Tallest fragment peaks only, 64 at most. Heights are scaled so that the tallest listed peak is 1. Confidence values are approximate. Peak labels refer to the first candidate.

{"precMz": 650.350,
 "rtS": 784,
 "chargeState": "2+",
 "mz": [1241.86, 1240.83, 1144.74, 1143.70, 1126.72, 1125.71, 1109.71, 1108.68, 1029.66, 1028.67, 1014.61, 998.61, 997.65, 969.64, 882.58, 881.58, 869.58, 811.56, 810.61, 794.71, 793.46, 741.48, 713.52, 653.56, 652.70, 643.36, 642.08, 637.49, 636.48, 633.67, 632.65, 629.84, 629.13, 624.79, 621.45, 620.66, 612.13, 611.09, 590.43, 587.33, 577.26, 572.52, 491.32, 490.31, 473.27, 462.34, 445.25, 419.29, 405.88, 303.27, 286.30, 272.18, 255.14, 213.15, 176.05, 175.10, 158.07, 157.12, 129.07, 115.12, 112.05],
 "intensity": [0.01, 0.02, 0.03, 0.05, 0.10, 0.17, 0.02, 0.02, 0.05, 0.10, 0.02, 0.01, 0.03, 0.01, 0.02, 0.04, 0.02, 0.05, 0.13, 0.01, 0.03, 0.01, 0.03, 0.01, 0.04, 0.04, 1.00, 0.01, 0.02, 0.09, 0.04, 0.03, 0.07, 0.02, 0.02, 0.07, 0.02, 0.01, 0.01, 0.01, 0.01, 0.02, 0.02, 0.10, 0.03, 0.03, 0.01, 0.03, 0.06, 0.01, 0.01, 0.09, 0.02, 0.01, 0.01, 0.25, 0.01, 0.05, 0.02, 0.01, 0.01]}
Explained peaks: y1 175.10 | y2 303.27 | y6 713.52 | y7 810.61 | y7^2 405.88 | y8 881.58 | y9 1028.67 | y10 1143.70 | y10^2 572.52 | b2 272.18 | b3 419.29 | b4 490.31 | b7 741.48 | b8 869.58 | b9 997.65 | b10 1125.71 | y1-H2O 157.12 | y7-NH3 793.46 | b4-NH3 473.27 | b10-NH3 1108.68 | a1 129.07 | a4 462.34 | b4 iso1 491.32 | y7 iso1 811.56 | y8 iso1 882.58 | b9 iso1 998.61 | y9 iso1 1029.66 | b10-NH3 iso1 1109.71 | b10 iso1 1126.72 | y10 iso1 1144.74
Call: RDFAPPGQQKR (almost certain)
Mods: none; Elemental formula: C56H90N20O16; Matched intensity: 49%; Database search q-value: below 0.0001; Stretches of unproven order: P6-G7

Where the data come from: Protease for the digest: trypsin. The measurements were made on Orbitrap Eclipse. Fragments were measured at unit resolution, so match them within 0.5 m/z.